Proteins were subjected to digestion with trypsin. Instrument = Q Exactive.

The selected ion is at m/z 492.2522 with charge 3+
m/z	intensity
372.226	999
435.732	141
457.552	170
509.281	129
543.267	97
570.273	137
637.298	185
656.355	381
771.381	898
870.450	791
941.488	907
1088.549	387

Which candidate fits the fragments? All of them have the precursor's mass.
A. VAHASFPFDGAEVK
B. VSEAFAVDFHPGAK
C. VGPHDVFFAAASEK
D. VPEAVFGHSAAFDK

Answer B: VSEAFAVDFHPGAK. A count of matched b and y ions gives 0 for A, 8 for B, 1 for C and 0 for D.

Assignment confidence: almost certain
Marked peaks: 372.226 y4; 435.732 y8++; 509.281 y5; 656.355 y6; 771.381 y7; 870.450 y8; 941.488 y9; 1088.549 y10